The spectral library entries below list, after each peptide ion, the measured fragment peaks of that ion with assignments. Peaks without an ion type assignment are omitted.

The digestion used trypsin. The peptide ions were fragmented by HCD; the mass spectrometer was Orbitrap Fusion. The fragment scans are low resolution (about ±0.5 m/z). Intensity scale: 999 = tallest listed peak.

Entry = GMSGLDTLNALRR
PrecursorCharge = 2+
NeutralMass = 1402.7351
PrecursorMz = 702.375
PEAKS
161.08/112 a2;175.05/310 y1
189.13/90 b2;258.10/58 b3-H2O
276.09/41 b3;314.21/47 y2-NH3
315.15/98 b4-H2O;333.11/55 b4
418.13/68 a5;422.35/999 y7++
428.28/39 b5-H2O;479.70/53 y8++
498.23/51 y4-NH3;515.36/36 y4
543.27/33 b6-H2O;608.44/153 y11++
612.27/149 y5-NH3;693.50/278 prec-H2O++
725.41/99 y6-NH3;726.47/32 y6-NH3 isotope
742.39/49 y6;826.36/103 y7-NH3
827.47/50 y7-NH3 isotope;843.46/66 y7
844.43/24 y7 isotope;941.43/231 y8-NH3
958.52/54 y8;959.38/17 y8 isotope
1055.51/17 b11-H2O;1111.61/87 y10-NH3
1112.63/34 y10-NH3 isotope;1198.67/73 y11-NH3
1199.49/34 y11-NH3 isotope;1215.71/31 y11
1216.55/25 y11 isotope;1229.50/133 b12
1230.64/91 b12 isotope
Assignment confidence: near certain, 99%